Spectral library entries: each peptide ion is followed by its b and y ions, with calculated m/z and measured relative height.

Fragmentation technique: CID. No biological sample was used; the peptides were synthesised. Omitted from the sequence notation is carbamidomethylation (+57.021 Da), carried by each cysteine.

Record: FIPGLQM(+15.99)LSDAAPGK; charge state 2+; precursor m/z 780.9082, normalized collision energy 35
261.160 4 b2
301.187 57 y3
358.213 1 b3
372.224 9 y4
415.234 3 b4
443.261 11 y5
453.223 1 y9(2+)
517.253 1 y10(2+)
528.318 7 b5
558.288 5 y6
573.795 1 y11(2+)
645.320 7 y7
650.832 999 y13(2+)
656.377 5 b6
707.374 3 y14(2+)
758.404 4 y8
803.412 3 b7
905.440 7 y9
916.496 6 b8
1003.528 5 b9
1033.498 14 y10
1118.555 4 b10
1146.582 2 y11
1189.592 12 b11
1203.604 4 y12
1260.629 86 b12
1300.657 35 y13
1357.682 1 b13
1413.741 1 y14
1414.703 1 b14

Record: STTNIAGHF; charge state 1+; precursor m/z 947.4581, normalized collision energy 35
303.145 120 y2
360.167 168 y3
404.178 6 b4
431.204 292 y4
517.262 50 b5
544.288 88 y5
588.299 25 b6
645.320 54 b7
658.331 105 y6
759.378 133 y7
782.379 999 b8
860.426 11 y8

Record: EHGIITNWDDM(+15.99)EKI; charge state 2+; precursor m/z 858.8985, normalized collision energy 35
260.197 32 y2
267.109 90 b2
324.130 134 b3
383.198 63 b7(2+)
389.239 18 y3
437.214 183 b4
476.238 39 b8(2+)
476.708 24 y7(2+)
536.275 500 y4
550.298 225 b5
584.253 43 y9(2+)
591.265 34 b10(2+)
651.302 396 y5
651.346 396 b6
697.337 46 y11(2+)
729.304 139 b12(2+)
765.389 120 b7
766.329 375 y6
793.351 349 b13(2+)
794.377 710 y13(2+)
951.468 151 b8
952.408 326 y7
1066.451 411 y8
1066.495 411 b9
1167.499 999 y9
1181.522 85 b10
1280.583 761 y10
1328.558 53 b11
1393.667 60 y11
1450.688 621 y12
1457.600 119 b12

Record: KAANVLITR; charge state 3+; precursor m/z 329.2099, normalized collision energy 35
136.092 10 b3(2+)
138.587 1 y2(2+)
175.119 19 y1
193.113 1 b4(2+)
195.129 49 y3(2+)
200.139 1 b2
242.648 31 b5(2+)
251.671 77 y4(2+)
271.176 2 b3
276.167 87 y2
299.190 454 b6(2+)
301.205 8 y5(2+)
355.732 98 b7(2+)
385.219 125 b4
389.251 999 y3
393.745 8 y7(2+)
406.255 15 b8(2+)
429.264 6 y8(2+)
484.288 503 b5
502.335 81 y4
597.372 64 b6
601.403 1 y5
710.456 1 b7

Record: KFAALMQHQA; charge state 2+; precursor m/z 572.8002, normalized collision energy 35
218.114 121 y2
266.168 109 b5(2+)
276.171 123 b2
307.639 3 y5(2+)
331.688 18 b6(2+)
347.208 106 b3
355.172 304 y3
364.181 5 y6(2+)
395.718 9 b7(2+)
399.700 9 y7(2+)
418.245 165 b4
435.219 18 y8(2+)
464.247 334 b8(2+)
483.231 171 y4
531.329 401 b5
614.271 569 y5
662.369 301 b6
727.356 385 y6
790.428 327 b7
798.393 373 y7
869.430 710 y8
927.487 999 b8
1016.498 883 y9
1055.546 2 b9

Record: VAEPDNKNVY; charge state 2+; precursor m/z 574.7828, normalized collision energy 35
171.113 57 b2
182.081 195 y1
281.150 42 y2
300.155 202 b3
319.169 1 y5(2+)
376.682 1 y6(2+)
377.690 4 b7(2+)
395.193 5 y3
397.208 5 b4
425.209 115 y7(2+)
434.712 130 b8(2+)
484.246 999 b9(2+)
489.730 178 y8(2+)
512.235 30 b5
523.287 12 y4
525.249 18 y9(2+)
626.278 41 b6
637.330 32 y5
752.357 11 y6
754.373 61 b7
849.410 714 y7
868.416 291 b8
967.484 815 b9
978.453 60 y8
1049.490 11 y9

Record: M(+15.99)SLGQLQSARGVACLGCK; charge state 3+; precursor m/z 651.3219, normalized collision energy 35
235.075 66 b2
239.128 7 y4(2+)
307.143 4 y2
348.159 129 b3
354.662 7 y6(2+)
364.165 12 y3
404.196 10 y7(2+)
405.180 23 b4
432.707 4 y8(2+)
477.249 19 y4
510.758 33 y9(2+)
533.239 27 b5
544.779 31 b10(2+)
546.276 65 y10(2+)
573.290 44 b11(2+)
589.792 174 y11(2+)
622.824 31 b12(2+)
637.280 32 y5
646.323 15 b6
653.821 7 y12(2+)
708.317 62 y6
710.363 230 y13(2+)
738.358 5 b14(2+)
774.381 129 b7
774.393 129 y14(2+)
802.903 999 y15(2+)
807.385 10 y7
823.411 8 b16(2+)
859.445 361 y16(2+)
861.413 23 b8
864.407 35 y8
902.961 50 y17(2+)
903.426 81 b17(2+)
932.451 5 b9
1020.508 5 y9
1088.552 2 b10
1091.545 5 y10
1145.573 1 b11
1244.642 1 b12
1306.635 1 y12
1645.815 1 b16

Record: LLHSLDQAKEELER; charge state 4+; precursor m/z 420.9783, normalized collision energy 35
152.584 3 y2(2+)
175.119 172 y1
209.126 31 y3(2+)
226.137 29 b4(2+)
227.175 154 b2
268.480 366 y6(3+)
273.648 45 y4(2+)
282.679 77 b5(2+)
292.159 32 y7(3+)
304.162 339 y2
334.845 164 y8(3+)
336.194 72 b9(3+)
338.169 66 y5(2+)
340.192 774 b6(2+)
364.234 142 b3
373.188 259 y9(3+)
379.208 44 b10(3+)
402.217 699 y6(2+)
404.222 261 b7(2+)
410.882 113 y10(3+)
417.246 34 y3
422.223 5 b11(3+)
437.735 814 y7(2+)
439.740 75 b8(2+)
439.893 75 y11(3+)
451.266 130 b4
485.579 432 y12(3+)
501.764 715 y8(2+)
502.931 161 b13(3+)
503.788 75 b9(2+)
523.274 999 y13(3+)
546.288 253 y4
559.278 649 y9(2+)
564.350 110 b5
568.309 57 b10(2+)
632.830 150 b11(2+)
659.336 126 y11(2+)
675.331 93 y5
679.377 105 b6
689.372 53 b12(2+)
803.426 7 y6
807.436 11 b7
874.463 7 y7
878.473 11 b8
1002.521 1 y8
1117.548 1 y9

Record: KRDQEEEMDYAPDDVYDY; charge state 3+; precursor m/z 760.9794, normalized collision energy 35
297.108 120 y2
329.169 9 b5(2+)
400.230 3 b3
458.212 8 b7(2+)
460.171 55 y3
523.732 64 b8(2+)
528.289 7 b4
559.240 9 y4
581.246 51 b9(2+)
657.331 11 b5
662.777 358 b10(2+)
674.267 40 y5
698.296 673 b11(2+)
746.822 46 b12(2+)
786.374 8 b6
789.294 10 y6
804.336 22 b13(2+)
861.849 111 b14(2+)
886.346 291 y7
911.383 699 b15(2+)
915.417 14 b7
957.384 124 y8
992.915 874 b16(2+)
1046.457 6 b8
1050.429 999 b17(2+)
1076.918 10 y17(2+)
1120.447 17 y9
1235.474 9 y10

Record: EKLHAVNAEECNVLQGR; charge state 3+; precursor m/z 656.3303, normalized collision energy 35
186.118 3 b3(2+)
232.140 162 y2
237.145 2 y4(2+)
258.145 16 b2
290.166 5 b5(2+)
339.700 11 b6(2+)
360.199 261 y3
371.229 34 b3
423.716 41 y7(2+)
432.240 33 b8(2+)
473.283 999 y4
488.237 122 y8(2+)
496.762 92 b9(2+)
508.288 88 b4
552.759 59 y9(2+)
561.283 202 b10(2+)
572.352 196 y5
579.325 72 b5
588.277 20 y10(2+)
641.298 118 b11(2+)
645.299 373 y11(2+)
678.393 100 b6
686.394 227 y6
694.833 31 y12(2+)
698.320 163 b12(2+)
730.352 174 y13(2+)
747.854 654 b13(2+)
792.436 34 b7
798.881 58 y14(2+)
804.396 257 b14(2+)
846.425 279 y7
855.423 48 y15(2+)
863.473 58 b8
868.425 240 b15(2+)
896.936 69 b16(2+)
919.471 8 y16(2+)
975.468 193 y8
992.516 78 b9
1104.510 36 y9
1121.559 45 b10
1175.547 20 y10
1281.589 5 b11
1388.659 3 y12
1395.632 6 b12
1459.696 1 y13

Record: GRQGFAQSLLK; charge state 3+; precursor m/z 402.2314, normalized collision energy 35
147.113 92 y1
187.144 4 y3(2+)
200.109 50 b4(2+)
214.130 134 b2
260.197 999 y2
273.643 421 b5(2+)
294.689 150 y5(2+)
309.161 312 b6(2+)
330.208 329 y6(2+)
342.188 60 b3
373.191 675 b7(2+)
373.281 675 y3
399.210 1 b4
416.707 57 b8(2+)
432.253 15 y8(2+)
460.313 624 y4
473.249 188 b9(2+)
496.282 32 y9(2+)
529.791 611 b10(2+)
546.278 307 b5
574.333 4 y10(2+)
588.372 681 y5
617.315 152 b6
659.409 538 y6
745.374 13 b7
806.477 10 y7
832.406 1 b8
863.499 1 y8
945.490 6 b9

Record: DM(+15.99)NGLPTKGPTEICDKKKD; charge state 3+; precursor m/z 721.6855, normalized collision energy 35
259.668 6 y4(2+)
262.140 31 y2
263.070 38 b2
317.182 4 y5(2+)
377.113 14 b3
390.235 24 y3
397.197 11 y6(2+)
434.134 76 b4
437.210 7 b8(2+)
453.739 36 y7(2+)
514.247 9 b10(2+)
518.261 87 y8(2+)
518.330 87 y4
547.218 62 b5
617.311 25 y10(2+)
629.293 45 b12(2+)
633.357 38 y5
644.271 41 b6
645.822 80 y11(2+)
685.835 66 b13(2+)
745.319 8 b7
760.393 12 y13(2+)
765.850 14 b14(2+)
793.387 56 y6
808.919 999 y14(2+)
823.363 34 b15(2+)
865.461 101 y15(2+)
873.413 10 b8
887.411 13 b16(2+)
893.972 129 y16(2+)
906.471 38 y7
930.435 9 b9
950.993 411 y17(2+)
951.458 411 b17(2+)
1015.506 8 b18(2+)
1024.511 2 y18(2+)
1027.488 3 b10
1035.514 14 y8
1128.535 4 b11
1136.562 6 y9
1233.614 5 y10
1257.578 11 b12
1290.636 17 y11
1370.662 5 b13
1530.693 1 b14
1645.720 2 b15

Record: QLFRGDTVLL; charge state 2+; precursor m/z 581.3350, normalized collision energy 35
242.150 20 b2
245.186 209 y2
344.254 12 y3
359.188 1 b6(2+)
387.229 2 y7(2+)
389.218 7 b3
409.711 21 b7(2+)
445.302 72 y4
459.246 351 b8(2+)
515.788 999 b9(2+)
517.306 9 y9(2+)
545.319 15 b4
560.329 2 y5
602.341 4 b5
617.350 4 y6
717.368 27 b6
773.452 15 y7
818.416 34 b7
917.484 464 b8
920.520 47 y8
1030.568 50 b9
1033.604 5 y9

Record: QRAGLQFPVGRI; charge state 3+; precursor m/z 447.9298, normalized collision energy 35
132.102 7 y1
143.087 2 b2(2+)
173.116 4 y3(2+)
207.116 2 b4(2+)
222.650 1 y4(2+)
263.658 14 b5(2+)
271.176 661 y5(2+)
285.167 9 b2
288.203 6 y2
327.688 238 b6(2+)
344.711 212 y6(2+)
345.224 175 y3
356.204 13 b3
401.222 999 b7(2+)
408.740 15 y7(2+)
413.226 7 b4
444.293 23 y4
465.282 3 y8(2+)
499.283 48 b9(2+)
526.310 47 b5
529.311 12 y10(2+)
541.346 910 y5
605.844 54 b11(2+)
607.362 54 y11(2+)
654.368 164 b6
688.414 161 y6
801.437 183 b7
816.473 1 y7
898.489 1 b8
929.557 1 y8
1054.579 1 b10